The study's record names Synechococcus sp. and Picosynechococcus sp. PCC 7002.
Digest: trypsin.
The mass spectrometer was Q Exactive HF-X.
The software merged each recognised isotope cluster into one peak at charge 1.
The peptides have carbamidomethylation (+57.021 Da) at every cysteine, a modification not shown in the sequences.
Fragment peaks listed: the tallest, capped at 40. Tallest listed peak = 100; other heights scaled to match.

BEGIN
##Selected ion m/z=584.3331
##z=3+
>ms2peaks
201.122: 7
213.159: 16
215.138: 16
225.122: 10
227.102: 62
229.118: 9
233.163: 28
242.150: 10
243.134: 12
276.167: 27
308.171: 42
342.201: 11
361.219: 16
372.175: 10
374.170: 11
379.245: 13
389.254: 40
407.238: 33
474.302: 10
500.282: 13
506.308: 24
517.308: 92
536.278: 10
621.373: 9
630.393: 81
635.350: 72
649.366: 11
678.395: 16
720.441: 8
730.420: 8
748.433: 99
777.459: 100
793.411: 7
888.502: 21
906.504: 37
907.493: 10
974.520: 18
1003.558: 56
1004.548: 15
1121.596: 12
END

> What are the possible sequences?
* LGHVVELPEFLQLTR (99%)

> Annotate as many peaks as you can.
  276.167 y2 +TR
  389.254 y3 +L
  517.308 y4 +Q
  630.393 y5 +L
  777.459 y6 +F
  906.504 y7 +E
  1003.558 y8 +P
  308.171 b3 +LGH
  407.238 b4 +V
  506.308 b5 +V
  635.350 b6 +E
  748.433 b7 +L
  974.520 b9 +PE
  1121.596 b10 +F
  500.282 y4-NH3
  730.420 b7-H2O
  379.245 a4
  720.441 a7
  201.122 VE-CO internal
  215.138 LT internal
  225.122 EL-H2O internal
  227.102 PE internal
  229.118 VE internal
  242.150 LQ internal
  243.134 EL internal
  342.201 VEL internal
  374.170 PEF internal

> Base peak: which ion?
The peak at m/z 777.459 is y6: the last 6 residues (FLQLTR), charge 1+.